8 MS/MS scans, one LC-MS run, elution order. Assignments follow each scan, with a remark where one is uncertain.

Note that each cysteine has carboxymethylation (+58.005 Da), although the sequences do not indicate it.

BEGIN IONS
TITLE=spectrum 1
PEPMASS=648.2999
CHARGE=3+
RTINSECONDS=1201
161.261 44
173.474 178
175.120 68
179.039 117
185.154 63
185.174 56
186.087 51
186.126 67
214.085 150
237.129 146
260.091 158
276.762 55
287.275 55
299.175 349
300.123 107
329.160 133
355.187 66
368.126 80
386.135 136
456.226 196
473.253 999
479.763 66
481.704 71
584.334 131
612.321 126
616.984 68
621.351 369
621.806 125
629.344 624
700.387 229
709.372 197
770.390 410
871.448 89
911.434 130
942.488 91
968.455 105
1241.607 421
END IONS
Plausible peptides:
1. GSSGDP[+15.9949]GKP[+15.9949]GEAGNAGVP[+15.9949]GQR (confidence 40%)
Fragment matches:
175.120 → y1
186.126 → internal GK
214.085 → b3-18
237.129 → y4(2+)
260.091 → internal SGD
299.175 → internal P[+15.9949]GK
300.123 → internal P[+15.9949]GE
386.135 → b5-18
456.226 → y4-17
473.253 → y4
612.321 → y6-17
629.344 → y6
700.387 → y7
770.390 → y16(2+)
871.448 → y9
942.488 → y10
1241.607 → y13

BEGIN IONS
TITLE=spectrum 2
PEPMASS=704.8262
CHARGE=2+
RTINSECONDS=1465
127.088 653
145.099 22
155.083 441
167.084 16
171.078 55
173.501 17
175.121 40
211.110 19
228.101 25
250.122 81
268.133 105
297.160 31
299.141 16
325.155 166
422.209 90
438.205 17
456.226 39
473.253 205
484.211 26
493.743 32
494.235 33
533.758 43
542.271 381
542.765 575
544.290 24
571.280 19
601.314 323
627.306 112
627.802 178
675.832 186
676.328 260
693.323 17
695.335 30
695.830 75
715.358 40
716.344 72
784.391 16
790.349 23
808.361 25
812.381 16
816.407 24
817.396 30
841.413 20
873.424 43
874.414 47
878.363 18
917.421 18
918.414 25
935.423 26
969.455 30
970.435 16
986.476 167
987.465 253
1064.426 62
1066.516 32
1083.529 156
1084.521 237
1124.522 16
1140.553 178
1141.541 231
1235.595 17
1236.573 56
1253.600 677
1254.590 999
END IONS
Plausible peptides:
1. GPP[+15.9949]GPTGANGP[+15.9949]P[+15.9949]GER (confidence 75%)
Fragment matches:
127.088 → a2
155.083 → b2
171.078 → internal P[+15.9949]G
175.121 → y1
211.110 → internal PP[+15.9949]
250.122 → b3-18
268.133 → b3
297.160 → a4
325.155 → b4
422.209 → b5
456.226 → y4-18
494.235 → y10(2+)
533.758 → y11-18(2+)
542.765 → y11(2+)
571.280 → y12(2+)
627.802 → y13(2+)
676.328 → y14(2+)
695.830 → prec-18(2+)
917.421 → b11-18
918.414 → b11-17
969.455 → y10-18
970.435 → y10-17
987.465 → y10
1066.516 → y11-18
1084.521 → y11
1124.522 → y12-17
1141.541 → y12
1236.573 → y13-18
1254.590 → y13

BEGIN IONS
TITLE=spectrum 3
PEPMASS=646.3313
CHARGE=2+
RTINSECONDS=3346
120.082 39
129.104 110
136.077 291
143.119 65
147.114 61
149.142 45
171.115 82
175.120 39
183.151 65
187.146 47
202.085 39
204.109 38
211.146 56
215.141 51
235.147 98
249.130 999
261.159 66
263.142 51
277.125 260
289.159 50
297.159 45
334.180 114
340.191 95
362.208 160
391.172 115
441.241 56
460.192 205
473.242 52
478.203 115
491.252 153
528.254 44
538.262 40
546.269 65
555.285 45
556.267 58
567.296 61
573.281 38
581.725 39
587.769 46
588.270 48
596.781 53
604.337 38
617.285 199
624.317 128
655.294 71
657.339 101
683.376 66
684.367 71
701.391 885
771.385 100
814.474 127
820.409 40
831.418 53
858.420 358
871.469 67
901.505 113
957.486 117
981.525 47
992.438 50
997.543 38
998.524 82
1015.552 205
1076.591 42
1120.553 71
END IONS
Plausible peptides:
1. M[+31.9898]INSLPIETNK (confidence 85%)
Modified residues: dioxidation on M1
Taxon: Sus scrofa
Fragment matches:
129.104 → y1-18
147.114 → y1
183.151 → internal LP-28
202.085 → internal NS
211.146 → internal LP
249.130 → a2
261.159 → y2
277.125 → b2
340.191 → internal PIE
362.208 → y3
391.172 → b3
441.241 → internal PIET
460.192 → b4-18
473.242 → y4-18
478.203 → b4
491.252 → y4
555.285 → internal PIETN
573.281 → b5-18
604.337 → y5
683.376 → y6-18
684.367 → y6-17
701.391 → y6
814.474 → y7
901.505 → y8
997.543 → y9-18
998.524 → y9-17
1015.552 → y9

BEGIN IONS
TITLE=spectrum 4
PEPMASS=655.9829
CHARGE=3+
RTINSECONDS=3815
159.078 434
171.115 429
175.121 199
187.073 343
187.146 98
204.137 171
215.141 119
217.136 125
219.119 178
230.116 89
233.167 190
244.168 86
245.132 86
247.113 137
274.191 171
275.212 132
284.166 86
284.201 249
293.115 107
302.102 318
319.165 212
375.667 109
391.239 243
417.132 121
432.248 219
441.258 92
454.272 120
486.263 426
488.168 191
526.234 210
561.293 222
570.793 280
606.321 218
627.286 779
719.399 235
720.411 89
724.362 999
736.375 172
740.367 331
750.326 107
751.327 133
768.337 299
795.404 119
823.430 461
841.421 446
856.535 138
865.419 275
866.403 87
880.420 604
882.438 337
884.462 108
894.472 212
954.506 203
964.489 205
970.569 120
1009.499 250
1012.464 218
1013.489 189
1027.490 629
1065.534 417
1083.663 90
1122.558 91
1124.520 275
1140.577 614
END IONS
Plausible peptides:
1. VHSENNSPFLTITSM[+31.9898]TR (confidence 85%)
Modified residues: dioxidation on M15
Fragment matches:
175.121 → y1
375.667 → b7-18(2+)
526.234 → y4
627.286 → y5
740.367 → y6
750.326 → b7-18
768.337 → b7
841.421 → y7
865.419 → y15(2+)
954.506 → y8
1012.464 → b9

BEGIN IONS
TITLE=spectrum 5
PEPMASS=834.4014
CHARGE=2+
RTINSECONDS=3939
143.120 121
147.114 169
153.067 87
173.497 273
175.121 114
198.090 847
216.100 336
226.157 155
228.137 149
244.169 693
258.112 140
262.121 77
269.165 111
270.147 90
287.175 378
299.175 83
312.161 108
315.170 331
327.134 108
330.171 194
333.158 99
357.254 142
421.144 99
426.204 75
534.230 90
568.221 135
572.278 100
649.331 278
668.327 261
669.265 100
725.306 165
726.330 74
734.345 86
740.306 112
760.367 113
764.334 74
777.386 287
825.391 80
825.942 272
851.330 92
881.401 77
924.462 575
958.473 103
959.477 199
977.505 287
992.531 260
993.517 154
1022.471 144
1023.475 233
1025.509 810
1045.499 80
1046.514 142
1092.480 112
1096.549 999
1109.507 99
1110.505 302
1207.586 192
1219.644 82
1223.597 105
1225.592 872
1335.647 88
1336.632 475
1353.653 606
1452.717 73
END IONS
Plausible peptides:
1. GSAVQEATFQM[+31.9898]ELPK (confidence 90%)
Modified residues: dioxidation on M11
Fragment matches:
147.114 → y1
198.090 → b3-18
216.100 → b3
226.157 → y2-18
228.137 → internal VQ
244.169 → y2
258.112 → internal QE
287.175 → a4
299.175 → internal AVQ
315.170 → b4
357.254 → y3
421.144 → internal QM[+31.9898]E
426.204 → b5-17
534.230 → internal QM[+31.9898]EL
572.278 → b6
649.331 → y5
668.327 → y11-18(2+)
760.367 → y6-17
777.386 → y6
924.462 → y7
1025.509 → y8
1096.549 → y9
1207.586 → y10-18
1225.592 → y10
1335.647 → y11-18
1336.632 → y11-17
1353.653 → y11
1452.717 → y12

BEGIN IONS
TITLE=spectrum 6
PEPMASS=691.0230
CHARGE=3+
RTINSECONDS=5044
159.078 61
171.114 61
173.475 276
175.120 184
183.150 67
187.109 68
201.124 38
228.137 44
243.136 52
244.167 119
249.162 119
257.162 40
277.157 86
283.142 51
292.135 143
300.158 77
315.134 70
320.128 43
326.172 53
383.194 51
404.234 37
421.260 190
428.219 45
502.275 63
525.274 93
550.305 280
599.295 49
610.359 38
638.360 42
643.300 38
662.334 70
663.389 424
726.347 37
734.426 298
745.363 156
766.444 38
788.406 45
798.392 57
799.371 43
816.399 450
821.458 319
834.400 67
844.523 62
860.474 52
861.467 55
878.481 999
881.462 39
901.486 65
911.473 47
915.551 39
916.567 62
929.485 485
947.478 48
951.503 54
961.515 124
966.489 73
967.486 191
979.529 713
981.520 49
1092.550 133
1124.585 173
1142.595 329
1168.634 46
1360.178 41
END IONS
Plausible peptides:
1. M[+31.9898]KPLDGAALYTGSALEFVR (confidence 90%)
Modified residues: dioxidation on M1
Fragment matches:
159.078 → internal TG
175.120 → y1
243.136 → internal LE
249.162 → internal LY-28
257.162 → y2-17
277.157 → internal LY
292.135 → b2
315.134 → internal DGAA
326.172 → internal PLD
383.194 → internal PLDG
404.234 → y3-17
421.260 → y3
502.275 → b4
525.274 → internal PLDGAA
550.305 → y4
599.295 → b5-18
663.389 → y5
734.426 → y6
745.363 → b7
788.406 → a8
798.392 → b8-18
799.371 → b8-17
816.399 → b8
821.458 → y7
860.474 → y8-18
878.481 → y8
901.486 → a9
911.473 → b9-18
929.485 → b9
961.515 → y9-18
979.529 → y9
1092.550 → b10
1124.585 → y10-18
1142.595 → y10

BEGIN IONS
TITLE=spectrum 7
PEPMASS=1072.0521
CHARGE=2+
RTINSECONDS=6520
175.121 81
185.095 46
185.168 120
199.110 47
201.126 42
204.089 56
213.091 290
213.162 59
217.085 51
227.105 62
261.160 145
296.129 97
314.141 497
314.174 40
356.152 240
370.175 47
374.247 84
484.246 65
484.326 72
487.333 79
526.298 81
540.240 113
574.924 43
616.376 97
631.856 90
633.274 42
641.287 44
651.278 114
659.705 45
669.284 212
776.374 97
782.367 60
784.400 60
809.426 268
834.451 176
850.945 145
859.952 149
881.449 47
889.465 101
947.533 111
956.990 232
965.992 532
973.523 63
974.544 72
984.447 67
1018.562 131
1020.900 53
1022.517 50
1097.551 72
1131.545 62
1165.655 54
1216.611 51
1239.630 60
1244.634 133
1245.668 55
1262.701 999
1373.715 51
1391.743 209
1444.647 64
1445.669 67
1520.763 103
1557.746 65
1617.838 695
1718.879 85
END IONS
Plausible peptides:
1. VLPDTPEEPFALW[+31.9898]EILNK (confidence 90%)
Modified residues: dioxidation on W13
Fragment matches:
185.095 → internal PD-28
185.168 → a2
199.110 → internal TP
213.091 → internal PD
213.162 → b2
217.085 → internal DT
227.105 → internal PE
261.160 → y2
296.129 → internal PDT-18
314.141 → internal PDT
356.152 → internal PEE
374.247 → y3
487.333 → y4
526.298 → b5
540.240 → internal PDTPE
616.376 → y5
631.856 → y10(2+)
669.284 → internal PDTPEE
776.374 → internal PFALW[+31.9898]E
809.426 → y13(2+)
834.451 → y6
850.945 → y14-18(2+)
859.952 → y14(2+)
881.449 → b8
947.533 → y7
956.990 → y16-18(2+)
965.992 → y16(2+)
1018.562 → y8
1165.655 → y9
1245.668 → y10-17
1262.701 → y10
1373.715 → y11-18
1391.743 → y11
1617.838 → y13
1718.879 → y14

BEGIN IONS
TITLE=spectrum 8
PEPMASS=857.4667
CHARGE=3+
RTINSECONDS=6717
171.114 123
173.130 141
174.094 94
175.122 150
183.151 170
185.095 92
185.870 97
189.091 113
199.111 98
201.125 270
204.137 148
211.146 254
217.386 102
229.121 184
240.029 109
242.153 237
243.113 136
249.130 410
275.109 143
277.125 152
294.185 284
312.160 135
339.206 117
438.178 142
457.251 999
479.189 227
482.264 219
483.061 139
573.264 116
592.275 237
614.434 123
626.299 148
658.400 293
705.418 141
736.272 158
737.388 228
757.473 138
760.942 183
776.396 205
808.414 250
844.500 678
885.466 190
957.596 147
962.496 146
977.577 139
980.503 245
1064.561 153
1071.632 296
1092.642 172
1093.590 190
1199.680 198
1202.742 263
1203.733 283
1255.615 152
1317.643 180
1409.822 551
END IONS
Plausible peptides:
1. M[+31.9898]ISDLLASGIQPLQNLSVLNQVGK (confidence 40%)
Fragment matches:
204.137 → y2
249.130 → a2
277.125 → b2
339.206 → internal IQP
479.189 → b4
592.275 → b5
658.400 → y6
705.418 → y13(2+)
757.473 → y7
760.942 → y14-17(2+)
776.396 → b7
844.500 → y8
957.596 → y9
1071.632 → y10
1199.680 → y11
1409.822 → y13

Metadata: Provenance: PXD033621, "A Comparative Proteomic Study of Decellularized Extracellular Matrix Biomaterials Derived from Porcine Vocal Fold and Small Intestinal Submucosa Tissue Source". The origin of the sample is Sus scrofa. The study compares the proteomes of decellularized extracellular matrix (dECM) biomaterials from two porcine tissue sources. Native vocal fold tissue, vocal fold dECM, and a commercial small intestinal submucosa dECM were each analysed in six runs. Experimental condition: material: small intestinal submucosa; treatment: decellularized (commercial). Enzyme: trypsin. Recorded on Orbitrap Fusion.